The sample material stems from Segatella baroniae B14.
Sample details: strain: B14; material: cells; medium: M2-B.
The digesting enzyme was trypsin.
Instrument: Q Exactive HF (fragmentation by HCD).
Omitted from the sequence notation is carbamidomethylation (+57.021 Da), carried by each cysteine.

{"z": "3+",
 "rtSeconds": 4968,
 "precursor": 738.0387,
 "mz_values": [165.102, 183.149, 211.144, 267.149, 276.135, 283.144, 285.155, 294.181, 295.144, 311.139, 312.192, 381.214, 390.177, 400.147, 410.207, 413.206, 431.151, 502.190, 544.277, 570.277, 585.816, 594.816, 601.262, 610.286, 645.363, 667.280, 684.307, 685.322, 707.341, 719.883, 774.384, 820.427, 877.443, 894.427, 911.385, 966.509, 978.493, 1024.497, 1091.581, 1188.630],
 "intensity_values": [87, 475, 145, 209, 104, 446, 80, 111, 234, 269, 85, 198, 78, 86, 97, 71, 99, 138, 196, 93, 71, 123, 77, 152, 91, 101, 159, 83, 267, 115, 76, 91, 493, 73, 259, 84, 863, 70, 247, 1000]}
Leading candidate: FYVADGSNGLPITGLYYSFK
Confidence: 99%
Formula: C106H150N22O30
Mass error: +2.5 ppm
Bonds covered: 12 of 19
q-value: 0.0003
Protein match: Uncharacterized protein (PBR_1732, D8DW11)
Order taken from the database: F1-Y2, A4-G9, F19-K20
Ions assigned:
int(LP-CO): 183.149
int(LP): 211.144
a2: 283.144
int(NGL): 285.155
y2: 294.181
b2: 311.139
int(PIT): 312.192
y3: 381.214
b3: 410.207
y4: 544.277
y10-H2O^2: 585.816
y10^2: 594.816
int(PITGLY): 645.363
y5: 707.341
y6: 820.427
y7: 877.443
b9: 911.385
y8: 978.493
y19-NH3^2: 1024.497
y9: 1091.581
y10: 1188.630